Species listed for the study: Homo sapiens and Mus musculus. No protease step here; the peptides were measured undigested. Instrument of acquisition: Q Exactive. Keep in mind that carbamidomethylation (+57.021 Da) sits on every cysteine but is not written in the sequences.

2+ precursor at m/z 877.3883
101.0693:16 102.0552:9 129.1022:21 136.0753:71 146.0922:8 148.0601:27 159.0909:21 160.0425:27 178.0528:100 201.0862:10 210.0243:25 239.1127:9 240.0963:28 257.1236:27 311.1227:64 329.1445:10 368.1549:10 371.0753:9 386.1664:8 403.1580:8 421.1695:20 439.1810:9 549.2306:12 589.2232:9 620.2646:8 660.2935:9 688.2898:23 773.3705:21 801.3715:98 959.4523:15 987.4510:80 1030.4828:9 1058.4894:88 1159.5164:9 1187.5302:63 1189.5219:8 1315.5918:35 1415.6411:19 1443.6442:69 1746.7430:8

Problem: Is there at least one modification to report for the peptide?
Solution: The answer is no.

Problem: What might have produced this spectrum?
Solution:
1) SDDDRVIWAEQQYE, 0.99

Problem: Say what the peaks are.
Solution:
- y1, 148.0601
- y2, 311.1227
- y3, 439.1810
- b5, 589.2232
- b6, 688.2898
- b7, 801.3715
- b8, 987.4510
- b9, 1058.4894
- b10, 1187.5302
- b11, 1315.5918
- b12, 1443.6442
- y3-H2O, 421.1695
- y4-H2O, 549.2306
- a6, 660.2935
- a8, 959.4523
- internal AE, 201.0862
- internal QQ, 257.1236
- internal AEQ, 329.1445
- internal EQQ-H2O, 368.1549
- internal EQQ, 386.1664
- Imm-Q, 101.0693
- Imm-E, 102.0552
- Imm-Y, 136.0753
- Imm-W, 159.0909